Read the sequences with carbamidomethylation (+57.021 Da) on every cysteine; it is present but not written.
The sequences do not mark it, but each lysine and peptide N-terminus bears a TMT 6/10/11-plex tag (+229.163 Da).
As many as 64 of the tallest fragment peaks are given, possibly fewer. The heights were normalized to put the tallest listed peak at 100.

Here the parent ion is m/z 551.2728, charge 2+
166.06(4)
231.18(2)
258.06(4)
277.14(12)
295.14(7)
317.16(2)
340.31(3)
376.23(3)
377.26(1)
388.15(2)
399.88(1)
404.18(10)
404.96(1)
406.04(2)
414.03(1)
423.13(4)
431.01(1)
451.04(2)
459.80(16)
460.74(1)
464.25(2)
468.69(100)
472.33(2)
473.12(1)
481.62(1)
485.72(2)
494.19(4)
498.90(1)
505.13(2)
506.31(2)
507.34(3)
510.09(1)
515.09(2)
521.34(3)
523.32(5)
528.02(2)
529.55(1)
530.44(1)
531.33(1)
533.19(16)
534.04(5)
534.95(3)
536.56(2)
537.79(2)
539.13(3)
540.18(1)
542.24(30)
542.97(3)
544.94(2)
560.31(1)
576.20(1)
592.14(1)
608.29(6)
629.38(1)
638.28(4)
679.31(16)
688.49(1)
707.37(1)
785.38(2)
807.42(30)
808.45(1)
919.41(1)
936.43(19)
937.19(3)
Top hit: SFGSAQEF (high, 99%)
Elemental formula: C47[13C]4H73N10[15N]O16
Calculated monoisotopic mass: 1100.5341 Da
Error: -2.8 ppm
Matched intensity: 39%
Bond coverage: 7 of 7
Observed mass: 1100.531 Da
Termini: one end was not made by the enzyme
Labelled peaks:
166.06 → y1
277.14 → y2-H2O
295.14 → y2
423.13 → y3
464.25 → b2
494.19 → y4
521.34 → b3
542.24 → precursor-H2O++
608.29 → b4
638.28 → y6
679.31 → b5
785.38 → y7
807.42 → b6
808.45 → b6 isotope
936.43 → b7

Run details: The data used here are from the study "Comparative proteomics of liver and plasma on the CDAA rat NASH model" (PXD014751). The sample derives from Rattus norvegicus. The digest was prepared with trypsin. The spectra come from Orbitrap Fusion Lumos, and fragmentation was by CID. Expect fragment mass errors of up to 0.5 m/z.